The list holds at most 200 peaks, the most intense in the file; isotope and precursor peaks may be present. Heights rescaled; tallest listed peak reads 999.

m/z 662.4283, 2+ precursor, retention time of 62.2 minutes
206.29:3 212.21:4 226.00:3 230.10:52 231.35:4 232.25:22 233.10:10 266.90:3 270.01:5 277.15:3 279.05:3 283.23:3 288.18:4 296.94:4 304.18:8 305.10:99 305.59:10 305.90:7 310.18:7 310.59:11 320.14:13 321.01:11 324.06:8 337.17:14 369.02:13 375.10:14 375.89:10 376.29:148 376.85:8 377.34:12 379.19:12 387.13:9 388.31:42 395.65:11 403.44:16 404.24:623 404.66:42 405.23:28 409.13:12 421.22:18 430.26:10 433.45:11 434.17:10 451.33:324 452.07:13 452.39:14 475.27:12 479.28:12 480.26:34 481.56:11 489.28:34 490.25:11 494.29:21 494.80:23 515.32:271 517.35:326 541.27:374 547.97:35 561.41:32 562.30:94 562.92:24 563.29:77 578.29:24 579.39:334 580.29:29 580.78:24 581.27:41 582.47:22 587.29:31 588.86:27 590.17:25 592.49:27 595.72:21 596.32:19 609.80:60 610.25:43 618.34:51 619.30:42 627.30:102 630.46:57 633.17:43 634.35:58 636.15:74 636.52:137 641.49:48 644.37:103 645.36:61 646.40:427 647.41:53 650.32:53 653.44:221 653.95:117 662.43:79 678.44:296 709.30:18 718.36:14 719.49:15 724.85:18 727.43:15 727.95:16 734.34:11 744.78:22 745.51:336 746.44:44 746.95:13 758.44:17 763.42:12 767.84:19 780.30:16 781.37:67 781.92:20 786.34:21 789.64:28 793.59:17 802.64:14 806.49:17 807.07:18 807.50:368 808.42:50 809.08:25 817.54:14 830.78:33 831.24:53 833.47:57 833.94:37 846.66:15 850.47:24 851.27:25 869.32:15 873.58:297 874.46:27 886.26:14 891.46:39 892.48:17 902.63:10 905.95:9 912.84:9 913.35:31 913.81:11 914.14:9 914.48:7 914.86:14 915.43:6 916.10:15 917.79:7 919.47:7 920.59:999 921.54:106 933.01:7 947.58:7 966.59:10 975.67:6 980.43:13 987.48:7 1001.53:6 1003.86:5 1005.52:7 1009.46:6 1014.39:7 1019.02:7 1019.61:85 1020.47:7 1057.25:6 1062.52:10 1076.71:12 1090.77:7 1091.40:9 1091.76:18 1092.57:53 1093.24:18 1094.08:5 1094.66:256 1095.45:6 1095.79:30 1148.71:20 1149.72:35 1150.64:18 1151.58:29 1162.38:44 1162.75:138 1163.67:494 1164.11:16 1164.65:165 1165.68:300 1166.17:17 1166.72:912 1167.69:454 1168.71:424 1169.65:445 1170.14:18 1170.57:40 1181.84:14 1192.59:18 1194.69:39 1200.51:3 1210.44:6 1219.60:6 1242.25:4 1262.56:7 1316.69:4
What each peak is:
451.33  y1 +K(+304.21)
579.39  y3 +GA
678.44  y4 +V
807.50  y5 +E
920.59  y6 +I
404.24  b1 +(+304.21)-V
517.35  b2 +I
646.40  b3 +E
745.51  b4 +V
873.58  b6 +GA
561.41  y3-H2O
562.30  y3-NH3
376.29  a1
618.34  a3
653.44  prec-H2O^2
580.29  y3 M+1
647.41  b3 M+1
746.44  b4 M+1
808.42  y5 M+1
874.46  b6 M+1
921.54  y6 M+1
Candidate: (+304.21)-VIEVGAK(+304.21) [tentative, 45%] or (+304.21)-VIVEGAK(+304.21) [doubtful, 20%]
Measured neutral mass: 1322.842 Da

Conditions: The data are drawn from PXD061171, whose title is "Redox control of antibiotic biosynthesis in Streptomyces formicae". organism=Streptomyces formicae. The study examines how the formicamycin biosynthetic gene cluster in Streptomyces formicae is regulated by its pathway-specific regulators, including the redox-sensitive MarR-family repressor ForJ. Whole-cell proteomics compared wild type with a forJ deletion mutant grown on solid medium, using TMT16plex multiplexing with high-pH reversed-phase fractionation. Conditions of this sample: material: whole-cell biomass; medium: SFM agar; time: 5 days growth. Proteolysis was carried out with trypsin. Spectra from Orbitrap Eclipse, fragmentation method CID. Low-resolution MS/MS; allow 0.5 m/z on fragment masses.